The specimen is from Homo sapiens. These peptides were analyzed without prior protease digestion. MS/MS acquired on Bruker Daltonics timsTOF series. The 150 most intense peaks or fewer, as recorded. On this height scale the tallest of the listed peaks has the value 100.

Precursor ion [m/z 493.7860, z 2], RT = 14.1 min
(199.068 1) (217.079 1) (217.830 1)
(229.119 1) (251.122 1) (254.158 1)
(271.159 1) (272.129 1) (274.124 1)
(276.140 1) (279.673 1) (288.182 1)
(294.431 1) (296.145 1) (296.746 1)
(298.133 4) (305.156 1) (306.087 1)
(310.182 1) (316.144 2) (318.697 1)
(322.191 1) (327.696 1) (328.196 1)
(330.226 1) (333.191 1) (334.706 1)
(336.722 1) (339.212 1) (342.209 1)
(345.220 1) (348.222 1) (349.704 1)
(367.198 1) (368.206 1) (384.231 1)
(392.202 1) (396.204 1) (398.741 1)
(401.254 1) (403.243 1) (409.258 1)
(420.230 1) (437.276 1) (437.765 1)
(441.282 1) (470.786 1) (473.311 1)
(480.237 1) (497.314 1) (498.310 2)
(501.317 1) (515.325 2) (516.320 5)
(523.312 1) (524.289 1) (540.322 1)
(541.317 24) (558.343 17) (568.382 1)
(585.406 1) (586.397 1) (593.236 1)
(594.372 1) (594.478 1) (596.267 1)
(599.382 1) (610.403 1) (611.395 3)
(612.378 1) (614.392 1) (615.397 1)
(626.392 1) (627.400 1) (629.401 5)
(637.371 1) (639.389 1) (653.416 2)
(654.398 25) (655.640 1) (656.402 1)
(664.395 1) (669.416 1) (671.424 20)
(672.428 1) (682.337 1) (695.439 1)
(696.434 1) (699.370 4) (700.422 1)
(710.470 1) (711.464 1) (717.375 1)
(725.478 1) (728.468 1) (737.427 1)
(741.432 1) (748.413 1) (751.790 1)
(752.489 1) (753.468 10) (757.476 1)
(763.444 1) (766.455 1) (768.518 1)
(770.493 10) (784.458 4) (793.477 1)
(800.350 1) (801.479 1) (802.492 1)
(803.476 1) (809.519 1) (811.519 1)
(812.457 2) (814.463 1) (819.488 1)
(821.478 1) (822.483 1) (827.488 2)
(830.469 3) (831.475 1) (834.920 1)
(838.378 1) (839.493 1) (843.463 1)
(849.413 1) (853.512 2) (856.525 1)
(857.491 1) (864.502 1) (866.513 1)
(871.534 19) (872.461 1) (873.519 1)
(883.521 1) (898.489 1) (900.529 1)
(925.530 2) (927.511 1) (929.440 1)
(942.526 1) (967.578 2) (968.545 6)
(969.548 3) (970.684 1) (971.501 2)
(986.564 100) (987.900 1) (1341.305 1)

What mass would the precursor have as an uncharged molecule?
The calculation (m/z − 1.00728) × 2 returns 985.557 Da.

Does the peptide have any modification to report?
No modifications to list.

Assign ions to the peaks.
199.068 = b2-H2O, 217.079 = b2, 271.159 = y5-NH3^2+, 279.673 = y5^2+, 298.133 = b3-H2O, 316.144 = b3, 327.696 = y6-NH3^2+, 384.231 = internal IGGR, 501.317 = y4, 541.317 = y5-NH3, 558.343 = y5, 654.398 = y6-NH3, 671.424 = y6, 672.428 = y6 iso1, 682.337 = b7-NH3, 699.370 = b7, 753.468 = y7-NH3, 770.493 = y7, 784.458 = a8, 812.457 = b8, 853.512 = y8-H2O, 871.534 = y8, 986.564 = prec

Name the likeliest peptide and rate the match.
DTVIGGRLR (highly likely)